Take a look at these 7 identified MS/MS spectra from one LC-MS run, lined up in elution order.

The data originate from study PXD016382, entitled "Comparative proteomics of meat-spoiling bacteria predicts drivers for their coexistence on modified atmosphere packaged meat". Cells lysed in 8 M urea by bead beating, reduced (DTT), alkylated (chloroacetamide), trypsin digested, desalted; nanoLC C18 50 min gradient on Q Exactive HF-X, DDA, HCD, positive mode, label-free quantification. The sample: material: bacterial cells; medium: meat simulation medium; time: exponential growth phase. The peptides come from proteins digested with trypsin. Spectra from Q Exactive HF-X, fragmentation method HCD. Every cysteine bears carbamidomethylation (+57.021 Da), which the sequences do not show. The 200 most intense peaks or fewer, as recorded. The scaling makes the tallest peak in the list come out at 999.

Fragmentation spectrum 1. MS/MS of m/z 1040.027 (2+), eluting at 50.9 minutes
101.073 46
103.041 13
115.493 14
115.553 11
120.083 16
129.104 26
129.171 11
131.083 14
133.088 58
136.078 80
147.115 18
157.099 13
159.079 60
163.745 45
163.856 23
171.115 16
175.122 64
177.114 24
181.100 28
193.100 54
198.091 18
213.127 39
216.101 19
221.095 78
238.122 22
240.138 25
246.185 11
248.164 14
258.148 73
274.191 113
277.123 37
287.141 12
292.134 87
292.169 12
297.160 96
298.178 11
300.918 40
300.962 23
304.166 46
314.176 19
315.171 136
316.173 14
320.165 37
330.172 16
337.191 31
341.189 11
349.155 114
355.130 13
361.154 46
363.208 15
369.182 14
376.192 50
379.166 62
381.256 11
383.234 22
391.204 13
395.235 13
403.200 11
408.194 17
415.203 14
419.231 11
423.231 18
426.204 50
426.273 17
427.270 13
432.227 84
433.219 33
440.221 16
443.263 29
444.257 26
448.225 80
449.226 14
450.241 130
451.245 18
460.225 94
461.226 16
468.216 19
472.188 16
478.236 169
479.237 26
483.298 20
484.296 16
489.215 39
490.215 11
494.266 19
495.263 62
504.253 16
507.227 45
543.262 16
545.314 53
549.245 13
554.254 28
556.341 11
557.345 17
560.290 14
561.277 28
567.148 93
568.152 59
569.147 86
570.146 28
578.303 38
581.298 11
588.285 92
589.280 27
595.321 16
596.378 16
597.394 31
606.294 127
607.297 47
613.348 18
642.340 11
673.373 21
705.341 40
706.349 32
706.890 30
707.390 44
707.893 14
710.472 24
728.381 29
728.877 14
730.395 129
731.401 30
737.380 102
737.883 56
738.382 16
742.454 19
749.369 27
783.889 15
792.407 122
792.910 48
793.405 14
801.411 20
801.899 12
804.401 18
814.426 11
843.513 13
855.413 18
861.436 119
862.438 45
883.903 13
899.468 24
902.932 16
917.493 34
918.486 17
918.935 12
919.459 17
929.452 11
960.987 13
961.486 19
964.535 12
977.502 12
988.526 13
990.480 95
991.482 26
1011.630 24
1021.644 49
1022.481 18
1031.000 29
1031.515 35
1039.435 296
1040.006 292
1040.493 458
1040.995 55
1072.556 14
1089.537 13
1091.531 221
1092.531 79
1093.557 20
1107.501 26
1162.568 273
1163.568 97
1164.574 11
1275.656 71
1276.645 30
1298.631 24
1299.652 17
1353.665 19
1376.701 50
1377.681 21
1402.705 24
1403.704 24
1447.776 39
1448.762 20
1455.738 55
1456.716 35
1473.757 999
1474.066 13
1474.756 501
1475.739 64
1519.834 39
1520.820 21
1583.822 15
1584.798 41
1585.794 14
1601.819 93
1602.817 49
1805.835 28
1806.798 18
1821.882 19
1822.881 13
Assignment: SAVGYQPTLATEMGQLQER
Conf.: 99%
Labelled peaks:
- 101.07: immonium Q
- 129.10: int(VG-28)
- 131.08: a(2)
- 136.08: immonium Y
- 157.10: int(VG)
- 159.08: b(2)
- 171.12: int(AV)
- 175.12: y(1)
- 193.10: int(GY-28)
- 221.10: int(GY)
- 240.14: b(3)-18
- 258.15: b(3)
- 287.14: y(2)-17
- 292.13: int(YQ)
- 297.16: b(4)-18
- 304.17: y(2)
- 315.17: b(4)
- 316.17: b(4)+i
- 320.17: int(VGY)
- 349.16: int(GYQ)
- 383.23: int(PTLA)
- 391.20: int(AVGY)
- 415.20: y(3)-17
- 432.23: y(3)
- 448.23: int(VGYQ)
- 449.23: int(VGYQ)+i
- 450.24: a(5)
- 451.25: a(5)+i
- 460.23: b(5)-18
- 461.23: b(5)-18+i
- 478.24: b(5)
- 479.24: b(5)+i
- 545.31: y(4)
- 578.30: a(6)
- 588.29: b(6)-18
- 606.29: b(6)
- 607.30: b(6)+i
- 673.37: y(5)
- 728.38: y(13)-18^2
- 728.88: y(13)-18^2+i
- 730.40: y(6)
- 731.40: y(6)+i
- 737.38: y(13)^2
- 737.88: y(13)^2+i
- 738.38: y(13)^2+2i
- 792.41: y(14)-18^2
- 792.91: y(14)-18^2+i
- 793.41: y(14)-18^2+2i
- 801.41: y(14)^2
- 804.40: b(8)
- 861.44: y(7)
- 862.44: y(7)+i
- 899.47: b(9)-18
- 917.49: b(9)
- 960.99: y(17)^2
- 961.49: y(17)^2+i
- 988.53: b(10)
- 990.48: y(8)
- 991.48: y(8)+i
- 1031.52: precursor-17^2
- 1091.53: y(9)
- 1092.53: y(9)+i
- 1162.57: y(10)
- 1163.57: y(10)+i
- 1164.57: y(10)+2i
- 1275.66: y(11)
- 1376.70: y(12)
- 1455.74: y(13)-18
- 1473.76: y(13)
- 1474.76: y(13)+i
- 1584.80: y(14)-17
- 1585.79: y(14)-17+i
- 1601.82: y(14)
- 1602.82: y(14)+i

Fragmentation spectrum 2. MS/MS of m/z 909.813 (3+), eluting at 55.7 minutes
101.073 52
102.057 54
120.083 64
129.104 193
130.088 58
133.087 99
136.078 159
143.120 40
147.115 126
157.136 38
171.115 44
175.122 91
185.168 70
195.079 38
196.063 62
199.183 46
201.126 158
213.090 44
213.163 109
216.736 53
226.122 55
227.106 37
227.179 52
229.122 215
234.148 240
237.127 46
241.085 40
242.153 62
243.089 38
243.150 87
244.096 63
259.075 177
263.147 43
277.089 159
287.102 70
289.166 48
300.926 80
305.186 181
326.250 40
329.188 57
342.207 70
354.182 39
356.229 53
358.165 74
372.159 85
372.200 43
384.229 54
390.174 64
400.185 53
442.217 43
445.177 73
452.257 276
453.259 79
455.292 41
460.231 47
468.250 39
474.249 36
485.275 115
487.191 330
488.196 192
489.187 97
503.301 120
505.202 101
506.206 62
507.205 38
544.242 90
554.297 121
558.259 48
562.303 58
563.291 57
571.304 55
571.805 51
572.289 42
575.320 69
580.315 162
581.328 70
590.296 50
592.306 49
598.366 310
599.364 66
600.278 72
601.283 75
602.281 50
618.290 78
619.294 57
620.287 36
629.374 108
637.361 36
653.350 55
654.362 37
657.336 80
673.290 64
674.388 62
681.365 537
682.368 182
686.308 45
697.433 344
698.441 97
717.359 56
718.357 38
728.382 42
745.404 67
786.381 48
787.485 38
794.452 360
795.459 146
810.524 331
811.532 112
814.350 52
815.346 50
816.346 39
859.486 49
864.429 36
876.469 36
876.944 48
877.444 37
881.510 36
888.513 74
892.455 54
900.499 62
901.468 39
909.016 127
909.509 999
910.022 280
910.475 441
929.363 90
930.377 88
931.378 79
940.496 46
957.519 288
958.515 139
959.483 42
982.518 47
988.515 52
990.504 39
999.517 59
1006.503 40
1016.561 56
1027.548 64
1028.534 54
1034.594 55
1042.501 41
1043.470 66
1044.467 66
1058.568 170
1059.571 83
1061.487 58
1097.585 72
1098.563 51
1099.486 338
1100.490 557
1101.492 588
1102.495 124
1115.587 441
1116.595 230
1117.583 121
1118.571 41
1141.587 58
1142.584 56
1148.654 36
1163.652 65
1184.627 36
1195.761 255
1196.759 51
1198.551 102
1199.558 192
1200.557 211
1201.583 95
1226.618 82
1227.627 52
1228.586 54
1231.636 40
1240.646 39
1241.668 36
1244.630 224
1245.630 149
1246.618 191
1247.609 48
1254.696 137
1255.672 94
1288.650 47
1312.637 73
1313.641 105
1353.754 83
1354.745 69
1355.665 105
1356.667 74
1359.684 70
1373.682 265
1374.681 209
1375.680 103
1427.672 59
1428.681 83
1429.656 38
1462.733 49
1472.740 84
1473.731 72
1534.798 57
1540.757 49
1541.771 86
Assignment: NKELIVIGGGDSAVEEGTYLTQFASK via the M+1 peak
Conf.: 99%
Labelled peaks:
- 101.07: immonium Q
- 102.06: immonium E
- 120.08: immonium F
- 129.10: y(1)-18
- 130.09: y(1)-17
- 136.08: immonium Y
- 147.12: y(1)
- 226.12: b(2)-17
- 234.15: y(2)
- 243.15: b(2)
- 287.10: int(GGGD)
- 305.19: y(3)
- 326.25: int(LIV)
- 354.18: b(3)-18
- 358.17: int(VEE)
- 452.26: y(4)
- 453.26: y(4)+i
- 455.29: int(ELIV)
- 468.25: b(4)-17
- 485.28: b(4)
- 562.30: y(5)-18
- 563.29: y(5)-17
- 580.32: y(5)
- 598.37: b(5)
- 599.36: b(5)+i
- 681.37: y(6)
- 682.37: y(6)+i
- 697.43: b(6)
- 698.44: b(6)+i
- 794.45: y(7)
- 795.46: y(7)+i
- 810.52: b(7)
- 811.53: b(7)+i
- 864.43: y(16)-18^2
- 876.94: b(18)-17^2
- 877.44: b(18)-17^2+i
- 940.50: y(8)-17
- 957.52: y(8)
- 958.52: y(8)+i
- 1006.50: y(20)-18^2
- 1058.57: y(9)
- 1059.57: y(9)+i
- 1097.59: y(10)-18
- 1098.56: y(10)-17
- 1115.59: y(10)
- 1116.60: y(10)+i
- 1226.62: y(11)-18
- 1227.63: y(11)-18+i
- 1244.63: y(11)
- 1245.63: y(11)+i
- 1254.70: b(13)
- 1353.75: b(14)
- 1355.67: y(12)-18
- 1356.67: y(12)-18+i
- 1373.68: y(12)
- 1374.68: y(12)+i
- 1375.68: y(12)+2i
- 1472.74: y(13)
- 1473.73: y(13)+i

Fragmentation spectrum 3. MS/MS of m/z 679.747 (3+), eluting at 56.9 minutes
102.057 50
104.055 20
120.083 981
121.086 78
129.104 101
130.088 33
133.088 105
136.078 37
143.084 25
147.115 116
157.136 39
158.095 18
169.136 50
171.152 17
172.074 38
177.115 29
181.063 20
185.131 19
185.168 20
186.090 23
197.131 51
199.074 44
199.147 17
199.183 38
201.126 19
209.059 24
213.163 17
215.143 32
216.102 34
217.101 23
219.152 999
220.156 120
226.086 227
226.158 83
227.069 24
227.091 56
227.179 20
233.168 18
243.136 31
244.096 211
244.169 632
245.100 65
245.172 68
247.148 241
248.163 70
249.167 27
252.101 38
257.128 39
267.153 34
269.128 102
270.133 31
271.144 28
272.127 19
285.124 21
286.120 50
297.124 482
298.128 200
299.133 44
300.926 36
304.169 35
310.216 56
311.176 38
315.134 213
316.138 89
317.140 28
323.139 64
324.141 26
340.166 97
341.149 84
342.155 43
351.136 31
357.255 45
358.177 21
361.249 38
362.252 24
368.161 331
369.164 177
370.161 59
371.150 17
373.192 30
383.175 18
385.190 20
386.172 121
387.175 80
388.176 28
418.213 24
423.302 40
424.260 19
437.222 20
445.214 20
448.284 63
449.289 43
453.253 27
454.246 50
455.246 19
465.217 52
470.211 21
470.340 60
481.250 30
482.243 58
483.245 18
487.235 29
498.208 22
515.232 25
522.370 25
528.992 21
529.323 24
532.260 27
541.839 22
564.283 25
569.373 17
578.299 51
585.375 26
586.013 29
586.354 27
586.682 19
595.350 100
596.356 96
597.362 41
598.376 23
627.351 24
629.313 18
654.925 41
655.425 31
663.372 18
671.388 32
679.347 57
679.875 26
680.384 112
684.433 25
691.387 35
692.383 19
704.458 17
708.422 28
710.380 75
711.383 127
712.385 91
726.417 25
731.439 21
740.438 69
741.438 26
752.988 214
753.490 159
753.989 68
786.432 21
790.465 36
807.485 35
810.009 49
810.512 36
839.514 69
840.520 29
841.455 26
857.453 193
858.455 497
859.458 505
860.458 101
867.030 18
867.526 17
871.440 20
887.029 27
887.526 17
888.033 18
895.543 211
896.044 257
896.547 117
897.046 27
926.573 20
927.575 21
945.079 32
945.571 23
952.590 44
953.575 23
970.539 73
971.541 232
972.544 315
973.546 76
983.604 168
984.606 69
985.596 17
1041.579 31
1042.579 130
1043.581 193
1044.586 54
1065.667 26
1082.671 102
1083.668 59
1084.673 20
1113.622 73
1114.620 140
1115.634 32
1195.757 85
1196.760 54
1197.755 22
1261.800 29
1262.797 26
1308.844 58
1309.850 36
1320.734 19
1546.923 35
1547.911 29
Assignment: FVGNNPVLLVGNKVDLLPK via the M+1 peak
Conf.: 99%
Labelled peaks:
- 120.08: immonium F
- 121.09: immonium F+i
- 129.10: y(1)-18
- 130.09: y(1)-17
- 147.12: y(1)
- 219.15: a(2)
- 220.16: a(2)+i
- 226.16: y(2)-18
- 244.17: y(2)
- 245.17: y(2)+i
- 247.15: b(2)
- 271.14: int(VGN)
- 286.12: int(GNN)
- 304.17: b(3)
- 310.22: int(PVL)
- 311.18: int(NPV)
- 357.26: y(3)
- 383.18: int(GNNP)
- 385.19: int(VGNN)
- 418.21: b(4)
- 423.30: int(PVLL)
- 424.26: int(NPVL)
- 470.34: y(4)
- 515.23: b(5)-17
- 522.37: int(PVLLV)
- 532.26: b(5)
- 541.84: y(10)^2
- 585.38: y(5)
- 597.36: y(17)^3
- 598.38: y(11)^2
- 629.31: b(6)
- 654.93: y(12)^2
- 655.43: y(12)^2+i
- 684.43: y(6)
- 704.46: y(13)^2
- 752.99: y(14)^2
- 753.49: y(14)^2+i
- 753.99: y(14)^2+2i
- 810.01: y(15)^2
- 810.51: y(15)^2+i
- 867.03: y(16)^2
- 867.53: y(16)^2+i
- 887.03: y(17)-17^2
- 887.53: y(17)-17^2+i
- 888.03: y(17)-17^2+2i
- 895.54: y(17)^2
- 896.04: y(17)^2+i
- 896.55: y(17)^2+2i
- 897.05: y(17)^2+3i
- 926.57: y(8)
- 927.58: y(8)+i
- 945.08: y(18)^2
- 983.60: y(9)
- 984.61: y(9)+i
- 1082.67: y(10)
- 1083.67: y(10)+i
- 1084.67: y(10)+2i
- 1195.76: y(11)
- 1196.76: y(11)+i
- 1197.76: y(11)+2i
- 1308.84: y(12)
- 1309.85: y(12)+i

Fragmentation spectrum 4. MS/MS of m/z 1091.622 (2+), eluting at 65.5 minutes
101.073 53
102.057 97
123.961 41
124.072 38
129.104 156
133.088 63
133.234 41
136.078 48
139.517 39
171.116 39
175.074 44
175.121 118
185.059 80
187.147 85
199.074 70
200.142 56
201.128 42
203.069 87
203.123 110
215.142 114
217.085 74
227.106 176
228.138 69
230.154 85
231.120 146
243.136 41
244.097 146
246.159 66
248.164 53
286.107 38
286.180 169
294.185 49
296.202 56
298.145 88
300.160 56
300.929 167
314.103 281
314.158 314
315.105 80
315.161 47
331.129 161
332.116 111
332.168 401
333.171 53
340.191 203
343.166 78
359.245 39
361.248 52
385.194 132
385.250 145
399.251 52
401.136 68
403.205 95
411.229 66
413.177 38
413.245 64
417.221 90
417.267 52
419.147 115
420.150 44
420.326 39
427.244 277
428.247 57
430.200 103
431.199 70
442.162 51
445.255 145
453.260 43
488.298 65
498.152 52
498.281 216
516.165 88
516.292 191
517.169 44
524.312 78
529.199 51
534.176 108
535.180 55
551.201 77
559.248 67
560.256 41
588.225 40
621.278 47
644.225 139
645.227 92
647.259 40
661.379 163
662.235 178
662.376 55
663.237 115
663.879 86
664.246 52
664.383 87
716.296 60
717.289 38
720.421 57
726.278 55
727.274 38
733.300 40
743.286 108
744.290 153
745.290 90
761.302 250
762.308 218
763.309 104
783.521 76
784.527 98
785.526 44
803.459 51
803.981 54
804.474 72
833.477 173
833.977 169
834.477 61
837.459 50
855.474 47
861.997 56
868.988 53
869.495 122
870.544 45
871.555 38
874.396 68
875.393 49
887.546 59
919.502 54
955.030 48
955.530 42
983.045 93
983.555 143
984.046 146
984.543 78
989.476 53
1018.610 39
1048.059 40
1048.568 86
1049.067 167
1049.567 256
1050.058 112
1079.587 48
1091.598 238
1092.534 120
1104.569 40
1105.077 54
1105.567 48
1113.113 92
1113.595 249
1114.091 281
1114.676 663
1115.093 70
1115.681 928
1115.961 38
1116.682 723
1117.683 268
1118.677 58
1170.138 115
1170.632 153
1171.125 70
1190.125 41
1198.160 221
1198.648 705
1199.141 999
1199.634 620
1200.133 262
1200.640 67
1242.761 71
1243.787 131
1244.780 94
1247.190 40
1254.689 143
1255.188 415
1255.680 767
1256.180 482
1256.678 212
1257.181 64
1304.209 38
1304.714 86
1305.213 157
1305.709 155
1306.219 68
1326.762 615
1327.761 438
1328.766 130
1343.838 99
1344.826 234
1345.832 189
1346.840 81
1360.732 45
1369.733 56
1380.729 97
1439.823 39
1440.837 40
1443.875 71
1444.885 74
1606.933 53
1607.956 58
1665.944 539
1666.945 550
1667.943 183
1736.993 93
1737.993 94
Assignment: MVTIAPELPGGIDLIHYLTK via the M+1 peak
Conf.: 90%
Labelled peaks:
- 102.06: immonium E
- 129.10: y(1)-18
- 136.08: immonium Y
- 203.12: a(2)
- 228.14: int(GGI)
- 230.15: y(2)-18
- 231.12: b(2)
- 248.16: y(2)
- 286.18: int(TIA)
- 298.15: int(APE)
- 314.16: b(3)-18
- 315.16: b(3)-18+i
- 332.17: b(3)
- 333.17: b(3)+i
- 340.19: int(PEL)
- 343.17: int(GGID)
- 361.25: y(3)
- 385.25: int(VTIA)
- 411.23: int(IAPE)
- 427.24: b(4)-18
- 428.25: b(4)-18+i
- 445.26: b(4)
- 488.30: a(5)
- 498.28: b(5)-18
- 516.29: b(5)
- 524.31: y(4)
- 661.38: y(5)
- 663.88: y(12)^2
- 664.38: y(12)^2+i
- 720.42: y(13)^2
- 833.48: y(15)^2
- 833.98: y(15)^2+i
- 834.48: y(15)^2+2i
- 837.46: b(8)-18
- 855.47: b(8)
- 868.99: y(16)^2
- 869.50: y(16)^2+i
- 887.55: y(7)
- 1048.57: b(11)-18
- 1049.57: b(11)-18+i
- 1326.76: y(12)
- 1327.76: y(12)+i
- 1328.77: y(12)+2i
- 1665.94: y(15)
- 1666.95: y(15)+i
- 1667.94: y(15)+2i
- 1736.99: y(16)
- 1737.99: y(16)+i

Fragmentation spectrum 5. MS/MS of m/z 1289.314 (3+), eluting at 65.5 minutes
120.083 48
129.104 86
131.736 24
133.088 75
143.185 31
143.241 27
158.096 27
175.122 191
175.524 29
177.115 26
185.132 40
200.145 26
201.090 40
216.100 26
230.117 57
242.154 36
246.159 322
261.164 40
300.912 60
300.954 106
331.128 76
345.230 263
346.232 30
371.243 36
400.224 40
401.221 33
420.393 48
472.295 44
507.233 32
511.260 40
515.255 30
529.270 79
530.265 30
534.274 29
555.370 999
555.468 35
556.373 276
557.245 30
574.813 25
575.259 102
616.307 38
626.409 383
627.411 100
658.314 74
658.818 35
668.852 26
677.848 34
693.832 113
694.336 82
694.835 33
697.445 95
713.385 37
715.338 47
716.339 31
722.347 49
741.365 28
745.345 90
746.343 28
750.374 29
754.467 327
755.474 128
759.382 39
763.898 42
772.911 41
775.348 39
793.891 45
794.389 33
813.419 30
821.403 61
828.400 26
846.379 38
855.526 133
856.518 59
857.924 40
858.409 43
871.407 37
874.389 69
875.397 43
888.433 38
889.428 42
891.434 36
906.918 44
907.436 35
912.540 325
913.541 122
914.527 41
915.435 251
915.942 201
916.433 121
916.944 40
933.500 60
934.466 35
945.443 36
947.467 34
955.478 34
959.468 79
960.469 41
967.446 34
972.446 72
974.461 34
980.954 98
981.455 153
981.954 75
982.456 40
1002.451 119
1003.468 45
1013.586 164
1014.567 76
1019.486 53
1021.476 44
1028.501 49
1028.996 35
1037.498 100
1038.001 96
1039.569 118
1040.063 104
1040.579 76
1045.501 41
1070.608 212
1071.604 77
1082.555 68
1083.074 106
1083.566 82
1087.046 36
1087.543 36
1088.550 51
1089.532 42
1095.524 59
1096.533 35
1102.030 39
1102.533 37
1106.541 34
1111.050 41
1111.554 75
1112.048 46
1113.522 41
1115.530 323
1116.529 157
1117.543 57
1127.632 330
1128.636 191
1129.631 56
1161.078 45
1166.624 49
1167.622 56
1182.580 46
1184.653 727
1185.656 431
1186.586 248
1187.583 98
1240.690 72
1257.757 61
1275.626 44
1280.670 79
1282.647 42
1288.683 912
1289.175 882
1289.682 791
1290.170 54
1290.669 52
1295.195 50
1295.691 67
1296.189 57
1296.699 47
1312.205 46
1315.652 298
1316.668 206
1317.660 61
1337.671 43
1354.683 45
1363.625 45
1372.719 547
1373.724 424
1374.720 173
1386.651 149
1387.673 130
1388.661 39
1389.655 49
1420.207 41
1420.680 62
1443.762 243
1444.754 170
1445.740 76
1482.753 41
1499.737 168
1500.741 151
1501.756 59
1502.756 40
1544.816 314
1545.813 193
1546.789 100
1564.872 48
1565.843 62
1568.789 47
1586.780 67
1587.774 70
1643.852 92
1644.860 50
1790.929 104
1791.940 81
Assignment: KAAEESEEQIAEALSGADMIFVTAGMGGGTGTGAAPIVAR via the M+2 peak
Conf.: 99%
Labelled peaks:
- 120.08: immonium F
- 158.10: y(1)-17
- 175.12: y(1)
- 185.13: int(IA)
- 200.15: b(2)
- 201.09: int(AE)
- 216.10: int(SGA)
- 230.12: int(TAG)
- 242.15: int(QI)
- 246.16: y(2)
- 261.16: int(IF)
- 331.13: int(SGAD)
- 345.23: y(3)
- 346.23: y(3)+i
- 400.22: b(4)
- 507.23: int(DMIF)
- 511.26: b(5)-18
- 529.27: b(5)
- 555.37: y(5)
- 556.37: y(5)+i
- 616.31: b(6)
- 626.41: y(6)
- 627.41: y(6)+i
- 658.31: b(12)^2
- 658.82: b(12)^2+i
- 677.85: y(16)-18^2
- 693.83: b(13)^2
- 694.34: b(13)^2+i
- 694.84: b(13)^2+2i
- 697.45: y(7)
- 713.39: y(17)-18^2
- 741.37: b(14)-18^2
- 745.35: b(7)
- 746.34: b(7)+i
- 750.37: b(14)^2
- 754.47: y(8)
- 755.47: y(8)+i
- 763.90: y(18)-18^2
- 772.91: y(18)^2
- 793.89: b(15)^2
- 794.39: b(15)^2+i
- 855.53: y(9)
- 857.92: b(17)^2
- 874.39: b(8)
- 875.40: b(8)+i
- 906.92: b(18)-17^2
- 912.54: y(10)
- 913.54: y(10)+i
- 915.44: b(18)^2
- 915.94: b(18)^2+i
- 972.45: b(19)-17^2
- 974.46: a(9)
- 980.95: b(19)^2
- 981.46: b(19)^2+i
- 981.95: b(19)^2+2i
- 982.46: b(19)^2+3i
- 1002.45: b(9)
- 1013.59: y(11)
- 1028.50: b(20)-18^2
- 1029.00: b(20)-18^2+i
- 1037.50: b(20)^2
- 1038.00: b(20)^2+i
- 1070.61: y(12)
- 1071.60: y(12)+i
- 1087.54: a(10)
- 1088.55: a(10)+i
- 1102.03: b(21)-18^2
- 1102.53: b(21)-18^2+i
- 1111.05: b(21)^2
- 1111.55: b(21)^2+i
- 1112.05: b(21)^2+2i
- 1115.53: b(10)
- 1116.53: b(10)+i
- 1127.63: y(13)
- 1128.64: y(13)+i
- 1129.63: y(13)+2i
- 1167.62: y(14)-17
- 1184.65: y(14)
- 1185.66: y(14)+i
- 1186.59: b(11)
- 1187.58: b(11)+i
- 1282.65: precursor-18^3
- 1372.72: y(16)
- 1373.72: y(16)+i
- 1374.72: y(16)+2i
- 1386.65: b(13)
- 1443.76: y(17)
- 1444.75: y(17)+i
- 1499.74: b(14)
- 1500.74: b(14)+i
- 1501.76: b(14)+2i
- 1502.76: b(14)+3i
- 1544.82: y(18)
- 1545.81: y(18)+i
- 1586.78: b(15)
- 1587.77: b(15)+i
- 1790.93: y(20)
- 1791.94: y(20)+i

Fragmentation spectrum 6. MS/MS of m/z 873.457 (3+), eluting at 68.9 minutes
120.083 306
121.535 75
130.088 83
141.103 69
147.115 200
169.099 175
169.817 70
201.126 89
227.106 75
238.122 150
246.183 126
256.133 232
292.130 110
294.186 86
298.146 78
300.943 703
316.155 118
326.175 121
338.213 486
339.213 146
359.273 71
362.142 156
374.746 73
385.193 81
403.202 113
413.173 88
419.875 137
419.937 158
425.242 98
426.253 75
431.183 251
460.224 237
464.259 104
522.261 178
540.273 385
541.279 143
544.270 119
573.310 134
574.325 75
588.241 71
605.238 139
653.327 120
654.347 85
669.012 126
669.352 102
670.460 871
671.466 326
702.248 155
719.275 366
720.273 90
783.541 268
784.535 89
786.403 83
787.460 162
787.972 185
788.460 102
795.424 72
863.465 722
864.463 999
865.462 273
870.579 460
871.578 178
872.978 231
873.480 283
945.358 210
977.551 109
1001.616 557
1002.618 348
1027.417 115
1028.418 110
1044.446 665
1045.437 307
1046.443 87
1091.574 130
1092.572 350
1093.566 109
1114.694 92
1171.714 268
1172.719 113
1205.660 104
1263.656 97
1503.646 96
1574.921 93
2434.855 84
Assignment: M(+15.99)DVDQNPEVPASFGIMSIPTLLVK via the M+1 peak
Conf.: 99%
Labelled peaks:
- 120.08: immonium F
- 130.09: y(1)-17
- 147.12: y(1)
- 238.12: int(PAS-18)
- 246.18: y(2)
- 256.13: int(PAS)
- 292.13: int(SFG)
- 326.18: int(PEV)
- 359.27: y(3)
- 362.14: b(3)
- 403.20: int(PASF)
- 413.17: b(4)-64
- 460.22: int(PASFG)
- 573.31: int(PASFGI)
- 605.24: b(5)
- 670.46: y(6)
- 671.47: y(6)+i
- 702.25: b(6)-17
- 719.28: b(6)
- 720.27: b(6)+i
- 783.54: y(7)
- 787.46: y(15)^2
- 870.58: y(8)
- 871.58: y(8)+i
- 945.36: b(8)
- 1001.62: y(9)
- 1002.62: y(9)+i
- 1027.42: b(9)-17
- 1028.42: b(9)-17+i
- 1044.45: b(9)
- 1114.69: y(10)
- 1171.71: y(11)
- 1172.72: y(11)+i
- 1503.65: b(14)

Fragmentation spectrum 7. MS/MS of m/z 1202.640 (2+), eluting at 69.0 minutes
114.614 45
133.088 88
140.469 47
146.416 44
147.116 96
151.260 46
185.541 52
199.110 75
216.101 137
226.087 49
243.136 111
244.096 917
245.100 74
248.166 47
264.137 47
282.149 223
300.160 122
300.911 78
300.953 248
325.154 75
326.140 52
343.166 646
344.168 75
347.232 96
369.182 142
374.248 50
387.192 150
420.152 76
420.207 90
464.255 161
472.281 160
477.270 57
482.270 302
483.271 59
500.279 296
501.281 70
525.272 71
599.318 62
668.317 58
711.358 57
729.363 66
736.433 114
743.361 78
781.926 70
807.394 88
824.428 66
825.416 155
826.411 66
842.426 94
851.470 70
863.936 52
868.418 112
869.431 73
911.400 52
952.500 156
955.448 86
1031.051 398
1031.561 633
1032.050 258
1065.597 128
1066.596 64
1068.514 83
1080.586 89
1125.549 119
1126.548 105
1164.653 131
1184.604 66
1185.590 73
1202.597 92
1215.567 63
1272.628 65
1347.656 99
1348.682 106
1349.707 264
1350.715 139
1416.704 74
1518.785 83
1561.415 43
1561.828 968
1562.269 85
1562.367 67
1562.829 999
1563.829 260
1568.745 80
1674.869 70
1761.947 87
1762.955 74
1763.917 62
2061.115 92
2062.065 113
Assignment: NEVPTTSLPDGQVITDIFESIK via the M+1 peak
Conf.: 99%
Labelled peaks:
- 147.12: y(1)
- 199.11: int(PT)
- 216.10: a(2)
- 226.09: b(2)-18
- 244.10: b(2)
- 245.10: b(2)+i
- 282.15: int(PTT-18)
- 300.16: int(PTT)
- 325.15: b(3)-18
- 326.14: b(3)-17
- 343.17: b(3)
- 344.17: b(3)+i
- 347.23: y(3)
- 387.19: int(PTTS)
- 500.28: int(PTTSL)
- 501.28: int(PTTSL)+i
- 729.36: b(7)
- 736.43: y(6)
- 824.43: b(8)-18
- 825.42: b(8)-17
- 842.43: b(8)
- 851.47: y(7)
- 952.50: y(8)
- 1031.05: y(19)^2
- 1031.56: y(19)^2+i
- 1065.60: y(9)
- 1066.60: y(9)+i
- 1080.59: y(20)^2
- 1164.65: y(10)
- 1561.83: y(14)
- 1562.83: y(14)+i
- 1563.83: y(14)+2i
- 1761.95: y(16)
- 1762.96: y(16)+i
- 1763.92: b(17)-17
- 2061.12: y(19)